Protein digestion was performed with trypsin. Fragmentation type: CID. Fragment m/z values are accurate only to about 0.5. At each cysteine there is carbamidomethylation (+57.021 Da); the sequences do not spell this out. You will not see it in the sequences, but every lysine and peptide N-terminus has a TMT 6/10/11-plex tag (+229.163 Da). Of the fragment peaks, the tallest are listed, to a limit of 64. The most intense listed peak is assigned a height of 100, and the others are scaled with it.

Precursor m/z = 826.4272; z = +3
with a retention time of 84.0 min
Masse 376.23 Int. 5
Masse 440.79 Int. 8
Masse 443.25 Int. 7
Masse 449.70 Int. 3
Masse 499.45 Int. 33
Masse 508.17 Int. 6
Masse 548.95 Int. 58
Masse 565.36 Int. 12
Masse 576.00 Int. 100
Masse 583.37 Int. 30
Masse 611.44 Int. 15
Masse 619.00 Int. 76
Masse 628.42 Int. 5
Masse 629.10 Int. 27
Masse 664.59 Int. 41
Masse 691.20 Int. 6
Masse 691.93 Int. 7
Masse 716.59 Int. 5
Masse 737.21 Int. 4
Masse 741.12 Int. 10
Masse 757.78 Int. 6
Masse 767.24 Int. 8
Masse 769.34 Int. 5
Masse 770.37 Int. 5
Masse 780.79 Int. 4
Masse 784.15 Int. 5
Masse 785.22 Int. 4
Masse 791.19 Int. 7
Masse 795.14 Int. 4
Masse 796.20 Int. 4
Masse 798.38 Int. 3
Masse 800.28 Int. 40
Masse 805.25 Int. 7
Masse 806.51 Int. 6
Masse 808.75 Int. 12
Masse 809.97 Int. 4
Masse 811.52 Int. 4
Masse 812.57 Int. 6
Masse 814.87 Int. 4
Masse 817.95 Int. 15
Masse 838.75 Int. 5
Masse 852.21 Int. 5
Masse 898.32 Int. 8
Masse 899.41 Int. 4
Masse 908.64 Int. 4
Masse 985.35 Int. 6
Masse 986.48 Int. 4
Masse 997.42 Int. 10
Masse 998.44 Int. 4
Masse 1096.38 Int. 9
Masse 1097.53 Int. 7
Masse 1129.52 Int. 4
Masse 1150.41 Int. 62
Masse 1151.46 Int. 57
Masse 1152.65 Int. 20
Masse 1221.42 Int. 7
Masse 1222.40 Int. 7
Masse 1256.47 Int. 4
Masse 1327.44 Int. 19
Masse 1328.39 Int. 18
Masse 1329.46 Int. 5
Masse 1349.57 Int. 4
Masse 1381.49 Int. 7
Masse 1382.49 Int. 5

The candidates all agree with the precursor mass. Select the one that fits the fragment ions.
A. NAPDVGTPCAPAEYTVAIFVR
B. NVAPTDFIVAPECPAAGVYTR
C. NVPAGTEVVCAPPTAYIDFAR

C.

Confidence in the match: confident
Fragment ions: {"b2": 443.25, "b8++": 499.45, "y4": 508.17, "b9++": 548.95, "y10++": 576.00, "y11++": 611.44, "b10++": 629.10, "b11++": 664.59, "y12++": 691.20, "y13++": 741.12, "y6-NH3": 767.24, "b6": 769.34, "y6": 784.15, "b7": 898.32, "b7 iso1": 899.41, "b17++": 985.35, "b8": 997.42, "b8 iso1": 998.44, "b9": 1096.38, "b9 iso1": 1097.53, "y10": 1150.41, "y10 iso1": 1151.46, "y11": 1221.42, "b10": 1256.47, "b11": 1327.44, "b11 iso1": 1328.39, "y12": 1381.49, "y12 iso1": 1382.49}